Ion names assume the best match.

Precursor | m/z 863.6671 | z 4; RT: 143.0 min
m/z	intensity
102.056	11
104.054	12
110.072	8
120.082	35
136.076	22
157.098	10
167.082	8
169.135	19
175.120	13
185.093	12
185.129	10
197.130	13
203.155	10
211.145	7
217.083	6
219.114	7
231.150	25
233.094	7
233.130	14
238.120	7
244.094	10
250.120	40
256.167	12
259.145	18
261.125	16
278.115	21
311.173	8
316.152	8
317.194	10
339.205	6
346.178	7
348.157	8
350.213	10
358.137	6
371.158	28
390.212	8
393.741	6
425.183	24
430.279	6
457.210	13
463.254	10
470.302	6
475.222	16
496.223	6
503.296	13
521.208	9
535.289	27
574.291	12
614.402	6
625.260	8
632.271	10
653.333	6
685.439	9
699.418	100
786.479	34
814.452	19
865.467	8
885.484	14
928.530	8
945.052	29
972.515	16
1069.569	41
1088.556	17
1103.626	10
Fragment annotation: y1 175.120 | y3 390.212 | y4 503.296 | y6 699.418 | y6++ 350.213 | y7 814.452 | y8 885.484 | y9 972.515 | y10 1069.569 | y10++ 535.289 | b2 278.115 | b3 425.183 | b4 496.223 | b5 625.260 | a2 250.120 | int SP-CO 157.098 | int SP-H2O 167.082 | int VP-CO 169.135 | int SP 185.093 | int VP 197.130 | int FA 219.114 | int PY-CO 233.130 | int PY 261.125 | int FAE 348.157 | int PSAD 371.158 | int PYME 521.208 | imm E 102.056 | imm M 104.054 | imm H 110.072 | imm F 120.082 | imm Y 136.076
Sequence: NYFAEVEQAAFSPAHTVPYMEPSADPVLQSR
Certainty: 90%
Modifications: none
Calculated monoisotopic mass: 3450.6191 Da
Matched intensity: 62%
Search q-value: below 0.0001
Organism: Candida albicans
Observed mass: 3450.639 Da

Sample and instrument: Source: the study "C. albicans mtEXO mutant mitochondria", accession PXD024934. Sample source (organism): Candida albicans. Conditions of this sample: material: isolated mitochondria; extract: FASP trypsin digest. The protein sample was treated with trypsin for digestion. Instrument used: LTQ Orbitrap Elite. Fragmentation used: HCD.